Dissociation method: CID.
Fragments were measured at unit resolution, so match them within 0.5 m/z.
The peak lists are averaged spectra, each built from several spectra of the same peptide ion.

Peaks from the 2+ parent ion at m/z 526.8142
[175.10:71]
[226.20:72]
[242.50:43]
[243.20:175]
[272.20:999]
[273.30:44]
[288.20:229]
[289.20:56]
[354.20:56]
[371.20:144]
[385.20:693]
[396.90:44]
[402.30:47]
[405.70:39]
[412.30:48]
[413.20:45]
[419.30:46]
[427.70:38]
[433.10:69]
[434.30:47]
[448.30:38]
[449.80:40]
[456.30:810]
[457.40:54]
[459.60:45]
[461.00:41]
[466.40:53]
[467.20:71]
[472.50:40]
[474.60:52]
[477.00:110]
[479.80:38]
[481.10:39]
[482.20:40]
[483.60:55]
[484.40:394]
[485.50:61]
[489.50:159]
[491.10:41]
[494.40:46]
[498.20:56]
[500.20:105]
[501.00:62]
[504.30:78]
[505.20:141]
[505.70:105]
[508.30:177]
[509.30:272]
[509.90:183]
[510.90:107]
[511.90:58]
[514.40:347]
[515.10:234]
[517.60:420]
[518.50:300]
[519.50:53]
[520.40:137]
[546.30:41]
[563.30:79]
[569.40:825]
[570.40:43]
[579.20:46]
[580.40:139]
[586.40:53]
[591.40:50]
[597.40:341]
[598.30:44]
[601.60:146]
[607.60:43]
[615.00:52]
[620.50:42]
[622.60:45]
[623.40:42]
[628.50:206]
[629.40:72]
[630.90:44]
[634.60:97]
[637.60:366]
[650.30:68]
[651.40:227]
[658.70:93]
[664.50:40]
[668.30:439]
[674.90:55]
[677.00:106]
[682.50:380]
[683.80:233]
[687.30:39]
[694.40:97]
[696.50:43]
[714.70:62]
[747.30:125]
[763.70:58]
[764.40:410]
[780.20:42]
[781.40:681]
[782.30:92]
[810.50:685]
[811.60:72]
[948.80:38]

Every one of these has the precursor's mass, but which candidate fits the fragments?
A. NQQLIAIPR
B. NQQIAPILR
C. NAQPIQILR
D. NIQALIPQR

Best fit: A

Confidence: 99%
What each peak is:
| m/z | ion |
|---|---|
| 175.10 | y1 |
| 272.20 | y2 |
| 385.20 | y3 |
| 456.30 | y4 |
| 569.40 | y5 |
| 682.50 | y6 |
| 810.50 | y7 |
| 243.20 | b2 |
| 371.20 | b3 |
| 484.40 | b4 |
| 597.40 | b5 |
| 668.30 | b6 |
| 781.40 | b7 |
| 226.20 | b2-NH3 |
| 354.20 | b3-NH3 |
| 467.20 | b4-NH3 |
| 580.40 | b5-NH3 |
| 650.30 | b6-H2O |
| 651.40 | b6-NH3 |
| 517.60 | precursor-H2O++ |
| 457.40 | y4 isotope |
| 485.50 | b4 isotope |
| 570.40 | y5 isotope |
| 598.30 | b5 isotope |
| 782.30 | b7 isotope |
| 811.60 | y7 isotope |